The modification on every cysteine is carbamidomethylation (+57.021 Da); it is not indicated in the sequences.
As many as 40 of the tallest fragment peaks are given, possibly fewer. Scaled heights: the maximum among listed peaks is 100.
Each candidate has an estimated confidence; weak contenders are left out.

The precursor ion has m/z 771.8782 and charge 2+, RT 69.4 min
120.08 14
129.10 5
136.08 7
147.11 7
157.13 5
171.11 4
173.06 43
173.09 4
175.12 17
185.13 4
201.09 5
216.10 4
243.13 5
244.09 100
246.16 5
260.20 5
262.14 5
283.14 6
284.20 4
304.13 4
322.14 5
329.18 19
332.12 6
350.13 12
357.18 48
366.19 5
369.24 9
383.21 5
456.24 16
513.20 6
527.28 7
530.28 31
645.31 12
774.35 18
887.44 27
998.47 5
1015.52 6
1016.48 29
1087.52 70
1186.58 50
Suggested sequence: [+43.0058]-EAIVAEIEDFHAR
ID confidence: 0.99
Chemical formula: C67H103N19O23 | Monoisotopic mass: 1541.7474 Da | Explained intensity: 87% | Bond coverage: 12 of 12 | Source protein: Mitogen-activated protein kinase 7 (MAPK7, Q13164) | Species: Homo sapiens | Order taken from the database: none
Annotation:
- 120.08: F immonium
- 157.13: int. AI-CO
- 171.11: int. VA
- 173.06: b1
- 173.09: int. AE-CO
- 175.12: y1
- 185.13: int. AI
- 201.09: int. AE
- 216.10: a2
- 243.13: int. EI
- 244.09: b2
- 246.16: y2
- 284.20: int. AIV
- 329.18: a3
- 357.18: b3
- 366.19: y3-NH3
- 383.21: y3
- 456.24: b4
- 527.28: b5
- 530.28: y4
- 645.31: y5
- 774.35: y6
- 887.44: y7
- 998.47: y8-H2O
- 1016.48: y8
- 1087.52: y9
- 1186.58: y10

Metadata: Taxonomy: Homo sapiens. Conditions of this sample: clinical group: histologically normal; time: adult; material: CD4+ T cells; extract: basic reversed-phase peptide fractionation; method: basic reversed-phase fractionation, LTQ Orbitrap Elite; fraction: 18. For digestion, trypsin was used. Fragmentation mode: HCD.